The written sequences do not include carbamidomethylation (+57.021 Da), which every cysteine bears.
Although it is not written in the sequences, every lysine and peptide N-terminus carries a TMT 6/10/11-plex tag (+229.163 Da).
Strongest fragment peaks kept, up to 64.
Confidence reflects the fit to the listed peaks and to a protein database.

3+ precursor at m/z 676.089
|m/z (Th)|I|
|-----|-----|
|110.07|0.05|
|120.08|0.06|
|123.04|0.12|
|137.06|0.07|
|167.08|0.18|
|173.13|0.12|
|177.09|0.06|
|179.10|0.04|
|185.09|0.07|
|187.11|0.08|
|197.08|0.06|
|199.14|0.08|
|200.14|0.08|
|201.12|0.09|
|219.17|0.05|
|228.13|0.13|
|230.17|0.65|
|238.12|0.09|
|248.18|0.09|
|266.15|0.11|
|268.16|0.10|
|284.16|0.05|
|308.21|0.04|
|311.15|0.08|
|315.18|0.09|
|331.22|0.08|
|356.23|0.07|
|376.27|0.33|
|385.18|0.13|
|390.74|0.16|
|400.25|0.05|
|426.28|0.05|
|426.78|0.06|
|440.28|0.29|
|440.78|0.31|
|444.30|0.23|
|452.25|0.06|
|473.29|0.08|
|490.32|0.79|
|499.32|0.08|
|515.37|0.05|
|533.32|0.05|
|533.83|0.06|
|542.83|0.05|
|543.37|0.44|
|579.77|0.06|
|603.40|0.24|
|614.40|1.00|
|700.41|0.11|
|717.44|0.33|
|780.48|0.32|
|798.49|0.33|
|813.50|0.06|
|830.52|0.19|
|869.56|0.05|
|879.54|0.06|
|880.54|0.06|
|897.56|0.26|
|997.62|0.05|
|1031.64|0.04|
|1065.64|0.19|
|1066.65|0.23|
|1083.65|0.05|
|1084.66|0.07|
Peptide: TIVAPSVVSILNINK (confident)
Mods: only the fixed ones
Chemical formula: C87[13C]8H166N20[15N]2O25
Calculated monoisotopic mass: 2025.2604 Da
Share of listed intensity explained: 74%
Cleavages seen: 12 of 14
Observed mass: 2025.245 Da
Residues whose order the peaks leave open: P5-S6, V8-S9
Peak annotations: b_4 = 614.40, y_2 = 490.32, tag ion = 230.17, b_3 = 543.37, b_6 = 798.49, y_1 = 376.27, y_4 = 717.44, b_6-18 = 780.48, b_7 = 897.56, y_3 = 603.40, b_2 = 444.30, b_9-18 isotope = 1066.65, y_5 = 830.52, b_9-18 = 1065.64, internal-PS-18 = 167.08, internal-LN = 228.13, internal-SI-28 = 173.13, y_4-17 = 700.41, internal-PSV-18 = 266.15, internal-VAP = 268.16, internal-SI = 201.12, internal-VV = 199.14, b_1 = 331.22, internal-LN-28 = 200.14, internal-SV = 187.11, y_2-17 = 473.29, internal-PS = 185.09, b_7-18 isotope = 880.54, b_7-18 = 879.54, y_5-17 = 813.50, internal-PSV = 284.16, a_3 = 515.37, b_9 = 1083.65, a_7 = 869.56

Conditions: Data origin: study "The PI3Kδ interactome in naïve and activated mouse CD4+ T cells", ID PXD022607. Origin (species): Mus musculus. Sample conditions: material: CD4+ T cell blasts; extract: streptavidin affinity purification; mixed: p110δ-AviTag vs control pull-down, unstimulated vs TCR-stimulated. Digestion protease: trypsin. Peptides were fragmented with HCD and the spectra were recorded on Q Exactive Plus.